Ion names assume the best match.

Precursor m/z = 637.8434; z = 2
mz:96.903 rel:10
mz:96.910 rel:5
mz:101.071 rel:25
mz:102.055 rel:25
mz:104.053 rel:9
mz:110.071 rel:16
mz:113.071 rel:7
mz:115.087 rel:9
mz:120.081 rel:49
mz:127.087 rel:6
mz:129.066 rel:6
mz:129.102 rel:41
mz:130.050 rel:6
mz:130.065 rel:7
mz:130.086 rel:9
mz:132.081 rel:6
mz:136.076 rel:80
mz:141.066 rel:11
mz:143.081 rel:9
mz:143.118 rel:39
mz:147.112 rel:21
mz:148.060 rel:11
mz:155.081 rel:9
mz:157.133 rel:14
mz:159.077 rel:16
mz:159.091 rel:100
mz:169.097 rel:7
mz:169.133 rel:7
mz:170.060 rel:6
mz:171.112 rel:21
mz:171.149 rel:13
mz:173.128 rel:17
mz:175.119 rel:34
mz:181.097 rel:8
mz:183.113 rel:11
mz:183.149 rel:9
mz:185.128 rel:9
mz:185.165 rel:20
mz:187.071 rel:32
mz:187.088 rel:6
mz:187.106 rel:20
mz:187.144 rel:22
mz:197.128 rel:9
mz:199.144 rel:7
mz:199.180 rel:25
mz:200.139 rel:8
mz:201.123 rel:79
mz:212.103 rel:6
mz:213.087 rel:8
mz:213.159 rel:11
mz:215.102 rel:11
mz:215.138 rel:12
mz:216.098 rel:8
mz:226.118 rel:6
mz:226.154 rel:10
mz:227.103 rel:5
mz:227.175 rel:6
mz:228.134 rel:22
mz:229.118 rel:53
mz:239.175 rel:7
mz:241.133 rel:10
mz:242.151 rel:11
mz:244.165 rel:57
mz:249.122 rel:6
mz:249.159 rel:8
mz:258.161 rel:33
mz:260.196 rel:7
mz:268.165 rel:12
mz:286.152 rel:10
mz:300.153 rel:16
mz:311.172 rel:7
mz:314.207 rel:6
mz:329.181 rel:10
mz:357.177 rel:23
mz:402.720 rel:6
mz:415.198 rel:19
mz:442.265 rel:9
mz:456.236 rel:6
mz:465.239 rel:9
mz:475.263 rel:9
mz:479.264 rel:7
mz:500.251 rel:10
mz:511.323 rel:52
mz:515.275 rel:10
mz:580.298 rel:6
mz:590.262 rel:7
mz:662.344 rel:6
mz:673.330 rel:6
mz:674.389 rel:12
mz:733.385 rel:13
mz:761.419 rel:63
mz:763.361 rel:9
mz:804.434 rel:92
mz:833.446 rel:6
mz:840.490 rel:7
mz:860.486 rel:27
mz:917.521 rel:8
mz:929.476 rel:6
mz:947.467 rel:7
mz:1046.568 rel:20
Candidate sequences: unidentified

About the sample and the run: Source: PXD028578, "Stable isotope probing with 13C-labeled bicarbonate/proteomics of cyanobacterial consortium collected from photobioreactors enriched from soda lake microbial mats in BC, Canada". Experimental condition: organism: cyanobacterial consortium (Candidatus Phormidium alkaliphilum with heterotrophic bacteria); material: cell pellet; treatment: 13C-bicarbonate (2% 13C); setting: stirred photobioreactor, 16:8 h light:dark. The protease here was trypsin. Measured on Q Exactive (HCD).